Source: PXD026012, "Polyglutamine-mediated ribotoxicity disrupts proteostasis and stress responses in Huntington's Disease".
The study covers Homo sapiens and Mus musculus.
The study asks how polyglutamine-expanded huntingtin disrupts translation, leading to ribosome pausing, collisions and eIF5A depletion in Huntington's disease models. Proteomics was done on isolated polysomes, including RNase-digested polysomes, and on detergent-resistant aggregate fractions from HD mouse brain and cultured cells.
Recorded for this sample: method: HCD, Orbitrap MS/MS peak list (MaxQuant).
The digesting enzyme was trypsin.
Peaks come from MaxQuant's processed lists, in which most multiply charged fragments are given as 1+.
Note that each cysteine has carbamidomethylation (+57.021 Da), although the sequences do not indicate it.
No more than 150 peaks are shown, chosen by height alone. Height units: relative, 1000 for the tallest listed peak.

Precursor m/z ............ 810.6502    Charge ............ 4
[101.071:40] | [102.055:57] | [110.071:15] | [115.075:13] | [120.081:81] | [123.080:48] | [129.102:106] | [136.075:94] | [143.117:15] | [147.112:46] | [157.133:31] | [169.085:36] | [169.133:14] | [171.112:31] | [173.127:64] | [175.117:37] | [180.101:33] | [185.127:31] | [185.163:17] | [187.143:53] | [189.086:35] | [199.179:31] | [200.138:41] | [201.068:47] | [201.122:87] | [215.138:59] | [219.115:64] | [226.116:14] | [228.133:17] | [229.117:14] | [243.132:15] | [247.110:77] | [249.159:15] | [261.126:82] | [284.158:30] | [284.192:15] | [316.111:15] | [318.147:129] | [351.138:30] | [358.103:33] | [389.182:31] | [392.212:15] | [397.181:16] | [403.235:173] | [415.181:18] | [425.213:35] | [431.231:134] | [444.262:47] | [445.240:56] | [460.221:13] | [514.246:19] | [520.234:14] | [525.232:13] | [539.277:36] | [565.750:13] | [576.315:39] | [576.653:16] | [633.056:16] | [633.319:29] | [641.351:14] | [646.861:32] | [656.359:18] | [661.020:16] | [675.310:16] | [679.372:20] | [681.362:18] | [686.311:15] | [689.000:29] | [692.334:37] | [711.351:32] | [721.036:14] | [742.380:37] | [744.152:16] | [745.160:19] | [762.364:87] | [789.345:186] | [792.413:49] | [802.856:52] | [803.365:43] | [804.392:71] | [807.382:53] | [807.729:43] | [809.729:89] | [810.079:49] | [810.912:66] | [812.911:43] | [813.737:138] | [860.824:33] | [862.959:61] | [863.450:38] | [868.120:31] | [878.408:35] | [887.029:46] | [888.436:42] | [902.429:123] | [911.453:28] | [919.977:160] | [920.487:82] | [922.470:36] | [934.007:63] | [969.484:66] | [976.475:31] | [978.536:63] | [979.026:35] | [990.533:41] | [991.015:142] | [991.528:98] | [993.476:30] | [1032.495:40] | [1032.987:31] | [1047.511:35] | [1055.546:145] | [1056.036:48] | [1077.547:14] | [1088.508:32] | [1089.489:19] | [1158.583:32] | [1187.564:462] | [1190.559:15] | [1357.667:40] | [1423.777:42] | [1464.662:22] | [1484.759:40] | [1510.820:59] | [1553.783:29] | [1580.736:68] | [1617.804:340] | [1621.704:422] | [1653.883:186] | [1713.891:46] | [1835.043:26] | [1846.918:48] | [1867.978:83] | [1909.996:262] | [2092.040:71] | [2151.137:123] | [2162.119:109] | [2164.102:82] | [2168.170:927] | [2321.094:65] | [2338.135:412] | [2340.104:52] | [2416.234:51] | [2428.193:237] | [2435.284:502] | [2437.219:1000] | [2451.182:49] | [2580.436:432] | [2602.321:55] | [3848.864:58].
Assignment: no peptide assigned